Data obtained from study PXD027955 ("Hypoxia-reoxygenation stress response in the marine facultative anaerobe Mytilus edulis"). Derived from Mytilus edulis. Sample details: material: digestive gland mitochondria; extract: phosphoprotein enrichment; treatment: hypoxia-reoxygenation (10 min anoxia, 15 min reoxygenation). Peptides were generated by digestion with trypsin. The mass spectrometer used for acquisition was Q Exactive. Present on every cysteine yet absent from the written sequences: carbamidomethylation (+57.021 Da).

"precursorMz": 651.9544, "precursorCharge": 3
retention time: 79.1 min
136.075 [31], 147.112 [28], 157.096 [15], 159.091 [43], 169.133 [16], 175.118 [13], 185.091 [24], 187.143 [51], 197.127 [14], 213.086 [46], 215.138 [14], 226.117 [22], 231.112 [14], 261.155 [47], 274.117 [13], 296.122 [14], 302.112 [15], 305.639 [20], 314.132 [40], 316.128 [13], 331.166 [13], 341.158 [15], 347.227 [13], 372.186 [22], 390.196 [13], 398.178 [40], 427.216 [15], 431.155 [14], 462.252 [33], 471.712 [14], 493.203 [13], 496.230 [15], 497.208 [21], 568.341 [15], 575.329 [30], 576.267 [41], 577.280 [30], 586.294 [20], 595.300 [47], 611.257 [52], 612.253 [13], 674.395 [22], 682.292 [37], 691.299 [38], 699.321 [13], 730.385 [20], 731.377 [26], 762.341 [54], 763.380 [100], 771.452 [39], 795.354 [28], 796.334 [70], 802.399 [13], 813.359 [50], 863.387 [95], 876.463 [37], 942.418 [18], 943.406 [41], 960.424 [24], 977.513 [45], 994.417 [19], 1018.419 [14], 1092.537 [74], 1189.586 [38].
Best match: QFTHNANFMTADWENK
ID confidence: confident, 99%
Lower-ranked matches: none found
PTMs: none; Theoretical neutral mass: 1952.8475 Da; Precursor mass error: -3.2 ppm; Explained intensity: 48%; Bonds covered: 10 of 15; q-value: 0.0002; Precursor neutral mass: 1952.841 Da; Order not fixed by the main ion series: Q1-A6
Interpreted peaks: 147.11 y1; 159.09 imm. W; 261.16 y2; 274.12 int. DW-28; 302.11 int. DW; 305.64 b5-18^2; 316.13 int. WE; 341.16 b6-18^2; 372.19 y3-18; 390.20 y3; 398.18 b7-18^2; 431.16 int. DWE; 471.71 b8-18^2; 496.23 b4-18; 497.21 b4-17; 576.27 y4; 611.26 b5-17; 682.29 b6-17; 691.30 y5; 699.32 b6; 762.34 y6; 795.35 b7-18; 796.33 b7-17; 813.36 b7; 863.39 y7; 942.42 b8-18; 943.41 b8-17; 960.42 b8; 994.42 y8